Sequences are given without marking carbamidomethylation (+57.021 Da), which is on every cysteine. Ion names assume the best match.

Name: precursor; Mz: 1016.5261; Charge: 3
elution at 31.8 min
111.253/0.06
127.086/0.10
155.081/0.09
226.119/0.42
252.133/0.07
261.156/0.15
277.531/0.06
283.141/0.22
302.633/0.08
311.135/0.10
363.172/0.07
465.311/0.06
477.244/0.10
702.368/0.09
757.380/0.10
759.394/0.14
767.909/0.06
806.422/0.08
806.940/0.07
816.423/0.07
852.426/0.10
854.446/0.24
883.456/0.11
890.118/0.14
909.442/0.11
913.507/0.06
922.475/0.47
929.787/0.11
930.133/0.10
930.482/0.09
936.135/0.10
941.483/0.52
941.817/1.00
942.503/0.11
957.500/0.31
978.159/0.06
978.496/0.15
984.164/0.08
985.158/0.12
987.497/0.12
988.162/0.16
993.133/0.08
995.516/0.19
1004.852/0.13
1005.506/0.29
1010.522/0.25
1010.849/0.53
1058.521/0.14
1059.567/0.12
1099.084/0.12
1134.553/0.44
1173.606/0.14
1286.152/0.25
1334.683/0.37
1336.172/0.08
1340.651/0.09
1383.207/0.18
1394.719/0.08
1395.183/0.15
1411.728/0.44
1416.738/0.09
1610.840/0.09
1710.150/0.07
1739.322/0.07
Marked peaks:
  261.156 y(2)
  852.426 y(8)
  909.442 y(9)
  1134.553 y(11)
  1416.738 y(14)
  757.380 y(15)++
  1610.840 y(16)
  854.446 y(17)++
  995.516 y(20)++
  1059.567 y(21)++
  1173.606 y(24)++
  1286.152 y(26)++
  1334.683 y(27)++
  1383.207 y(28)++
  922.475 y(28)+++
  1411.728 y(29)++
  941.483 y(29)+++
  984.164 y(30)+++
  226.119 b(2)
  283.141 b(3)
  477.244 b(5)
  702.368 b(7)
  1058.521 b(11)
  1340.651 b(14)
  816.423 b(17)++
  957.500 b(20)++
  363.172 b(4)-NH3
  1010.522 precursor-H2O+++
  1010.849 precursor-NH3+++
  127.086 int(GP-CO)
  155.081 int(GP)
  252.133 int(GPP)
  941.817 y(29)+++ isotope
Proposed peptide: PQGPPPQGGNKPQGPPPPGKPQGPPPQGDNK (prob. 90%)
Formula: C134H207N41O41
Theoretical neutral mass: 3046.5373 Da
Mass error: +6.3 ppm
Observed mass: 3046.556 Da
Residues the ladder does not order: P6-Q7, G8-N10, P12-G14, P18-K20, P21-Q22, P24-D29, N30-K31

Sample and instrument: The sample originates from Homo sapiens. Proteolytic enzyme: trypsin. Fragmentation used: HCD.